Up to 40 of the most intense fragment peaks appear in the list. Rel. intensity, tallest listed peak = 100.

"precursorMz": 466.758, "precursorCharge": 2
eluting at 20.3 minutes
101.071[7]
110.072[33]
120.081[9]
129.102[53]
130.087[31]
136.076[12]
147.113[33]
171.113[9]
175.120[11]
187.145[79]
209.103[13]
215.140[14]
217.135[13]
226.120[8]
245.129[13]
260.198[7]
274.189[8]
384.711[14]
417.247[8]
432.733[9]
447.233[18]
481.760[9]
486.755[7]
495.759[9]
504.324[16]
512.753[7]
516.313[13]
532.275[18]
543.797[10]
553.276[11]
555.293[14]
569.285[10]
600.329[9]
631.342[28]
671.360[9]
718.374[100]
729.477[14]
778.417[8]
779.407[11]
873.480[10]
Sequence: TLSDLEVR
Confidence: confident
Also possible: nothing close
Modifications: none
Elemental formula: C39H69N11O15
Explained intensity: 35%
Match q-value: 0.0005
Organism: Methanococcus maripaludis
Ions assigned:
y1+ 175.120
a2+ 187.145
b2+ 215.140
y2+ 274.189
y4+ 516.313
y5+ 631.342
y6+ 718.374

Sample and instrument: Species listed for the study: Nitratidesulfovibrio vulgaris str. Hildenborough and Methanococcus maripaludis S2. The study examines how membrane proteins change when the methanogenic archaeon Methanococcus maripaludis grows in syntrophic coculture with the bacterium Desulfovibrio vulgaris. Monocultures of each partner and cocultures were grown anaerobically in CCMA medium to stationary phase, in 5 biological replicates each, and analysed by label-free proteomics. Sample conditions: treatment: monoculture; material: whole cells; medium: CCMA medium, anaerobic, 37 °C; time: stationary phase. The digestion used trypsin. Instrument used: Orbitrap Exploris 480. Fragmentation used: HCD.